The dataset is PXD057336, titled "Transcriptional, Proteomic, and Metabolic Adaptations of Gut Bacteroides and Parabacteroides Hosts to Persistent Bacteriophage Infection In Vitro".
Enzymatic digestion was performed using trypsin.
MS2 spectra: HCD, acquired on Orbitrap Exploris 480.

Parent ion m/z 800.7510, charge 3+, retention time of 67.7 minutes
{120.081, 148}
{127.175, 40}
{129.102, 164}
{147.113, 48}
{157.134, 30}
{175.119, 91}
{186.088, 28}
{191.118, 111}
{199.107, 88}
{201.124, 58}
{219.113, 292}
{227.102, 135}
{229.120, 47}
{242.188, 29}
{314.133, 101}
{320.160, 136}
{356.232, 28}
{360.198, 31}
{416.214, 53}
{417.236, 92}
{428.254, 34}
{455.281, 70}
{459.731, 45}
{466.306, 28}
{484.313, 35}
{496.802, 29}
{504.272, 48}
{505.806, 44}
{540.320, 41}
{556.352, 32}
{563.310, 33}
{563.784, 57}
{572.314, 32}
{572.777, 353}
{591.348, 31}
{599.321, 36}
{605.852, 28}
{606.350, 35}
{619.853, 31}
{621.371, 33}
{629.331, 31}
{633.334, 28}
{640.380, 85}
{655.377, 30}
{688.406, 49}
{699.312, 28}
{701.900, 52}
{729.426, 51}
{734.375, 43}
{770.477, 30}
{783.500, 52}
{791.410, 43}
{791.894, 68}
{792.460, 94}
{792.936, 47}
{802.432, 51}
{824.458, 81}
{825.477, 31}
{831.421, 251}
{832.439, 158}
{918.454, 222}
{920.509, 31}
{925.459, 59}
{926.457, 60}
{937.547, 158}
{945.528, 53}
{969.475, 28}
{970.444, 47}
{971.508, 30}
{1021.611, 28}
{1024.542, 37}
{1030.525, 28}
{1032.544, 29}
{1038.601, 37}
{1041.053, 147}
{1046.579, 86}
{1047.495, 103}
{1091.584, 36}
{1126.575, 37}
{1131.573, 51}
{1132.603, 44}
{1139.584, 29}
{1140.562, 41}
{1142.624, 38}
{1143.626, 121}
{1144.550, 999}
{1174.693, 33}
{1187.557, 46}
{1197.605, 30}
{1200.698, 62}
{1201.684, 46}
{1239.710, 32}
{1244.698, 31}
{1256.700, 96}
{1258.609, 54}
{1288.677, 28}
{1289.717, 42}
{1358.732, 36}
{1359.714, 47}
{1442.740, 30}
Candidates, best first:
1. FATPTVNKVNALPESPTEVTER, probability 99%
PTMs: none
Calculated mass: 2399.2333 Da
Precursor mass error: -0.9 ppm
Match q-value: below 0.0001
Neutral mass: 2399.231 Da
What each peak is:
y1 175.119
y4 504.272
y6 734.375
y7 831.421
y7^2+ 416.214
y8 918.454
y8^2+ 459.731
y9 1047.495
y10 1144.550
y10^2+ 572.777
y19^2+ 1041.053
y20^2+ 1091.584
b2 219.113
b3 320.160
b11 1143.626
b11^2+ 572.314
b12 1256.700
y19-NH3^2+ 1032.544
b6-H2O 599.321
b11-H2O^2+ 563.310
b12-H2O^2+ 619.853
a2 191.118
int NA 186.088
int TP 199.107
int TV 201.124
int PE 227.102
int EV 229.120
int PES 314.133
Imm-F 120.081